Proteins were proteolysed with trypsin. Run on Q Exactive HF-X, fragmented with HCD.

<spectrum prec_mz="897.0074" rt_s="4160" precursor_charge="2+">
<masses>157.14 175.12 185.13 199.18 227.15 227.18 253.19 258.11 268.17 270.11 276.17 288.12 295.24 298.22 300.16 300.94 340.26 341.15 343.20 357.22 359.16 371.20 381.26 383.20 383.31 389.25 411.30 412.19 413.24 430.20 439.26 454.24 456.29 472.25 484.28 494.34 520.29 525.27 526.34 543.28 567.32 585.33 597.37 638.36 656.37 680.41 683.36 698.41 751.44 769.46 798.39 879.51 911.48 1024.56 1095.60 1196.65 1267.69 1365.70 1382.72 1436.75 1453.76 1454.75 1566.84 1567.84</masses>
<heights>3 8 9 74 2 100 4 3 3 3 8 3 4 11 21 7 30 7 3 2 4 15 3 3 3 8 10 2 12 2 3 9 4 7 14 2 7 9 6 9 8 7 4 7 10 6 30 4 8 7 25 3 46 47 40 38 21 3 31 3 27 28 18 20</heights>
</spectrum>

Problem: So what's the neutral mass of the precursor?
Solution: 1792.000 Da, which is the difference m/z − 1.00728 multiplied by 2.

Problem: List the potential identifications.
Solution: IILADATAIIDYMLTR
Estimated probability: 99%

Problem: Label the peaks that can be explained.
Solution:
LA-CO internal 157.14
y1 175.12
LA internal 185.13
a2 199.18
b2 227.18
ADA internal 258.11
DAT-H2O internal 270.11
y2 276.17
DAT internal 288.12
ILA internal 298.22
LAD internal 300.16
b3 340.26
ATAI internal 357.22
ADAT internal 359.16
LADA internal 371.20
a4 383.31
y3 389.25
b4 411.30
ILAD internal 413.24
y4 520.29
b5 526.34
b6 597.37
b7-H2O 680.41
y5 683.36
b7 698.41
b8-H2O 751.44
b8 769.46
y6 798.39
y7 911.48
y8 1024.56
y9 1095.60
y10 1196.65
y11 1267.69
y12-NH3 1365.70
y12 1382.72
y13 1453.76
y13 M+1 1454.75
y14 1566.84
y14 M+1 1567.84

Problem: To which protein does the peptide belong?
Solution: Adenylosuccinate lyase (purB, A0AB35FYQ4, Leuconostoc gelidum), residues 311 to 326.